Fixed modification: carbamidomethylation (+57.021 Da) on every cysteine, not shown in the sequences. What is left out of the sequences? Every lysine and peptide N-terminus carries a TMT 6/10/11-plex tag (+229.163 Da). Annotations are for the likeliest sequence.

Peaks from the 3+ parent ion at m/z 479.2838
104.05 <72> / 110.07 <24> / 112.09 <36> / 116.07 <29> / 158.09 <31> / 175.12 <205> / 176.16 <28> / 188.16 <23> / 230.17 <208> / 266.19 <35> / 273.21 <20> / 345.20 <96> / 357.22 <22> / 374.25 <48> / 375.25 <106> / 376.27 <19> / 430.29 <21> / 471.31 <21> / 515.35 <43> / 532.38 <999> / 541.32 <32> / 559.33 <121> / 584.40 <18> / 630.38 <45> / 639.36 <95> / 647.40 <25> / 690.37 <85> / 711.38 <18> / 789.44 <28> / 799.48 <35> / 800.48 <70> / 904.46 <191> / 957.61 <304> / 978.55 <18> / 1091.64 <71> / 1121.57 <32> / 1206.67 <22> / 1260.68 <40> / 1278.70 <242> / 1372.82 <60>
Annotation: 175.12: y1 +R, 532.38: y2 +K, 647.40: y3 +D, 978.55: y6 +TMV, 1091.64: y7 +L, 345.20: b1 +D, 559.33: b3 +LT, 690.37: b4 +M, 789.44: b5 +V, 904.46: b6 +D, 158.09: y1-NH3, 515.35: y2-NH3, 630.38: y3-NH3, 541.32: b3-H2O, 430.29: a2, 104.05: M immonium, 112.09: R-NH3 immonium, 230.17: tag ion
Best candidate: DLTMVDKR [99%]
Modified residues: only the fixed ones; Explained intensity: 64%; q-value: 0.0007; Taxon: Nematostella vectensis; Precursor neutral mass: 1434.830 Da

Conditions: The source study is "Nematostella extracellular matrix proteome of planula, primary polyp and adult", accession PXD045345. Organism of origin: Nematostella vectensis. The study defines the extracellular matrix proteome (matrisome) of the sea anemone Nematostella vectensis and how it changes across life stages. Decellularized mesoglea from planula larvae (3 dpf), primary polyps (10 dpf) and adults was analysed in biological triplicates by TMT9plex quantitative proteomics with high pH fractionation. Conditions of this sample: material: decellularized mesoglea (extracellular matrix). Cleaved with trypsin. The instrument used was Q Exactive.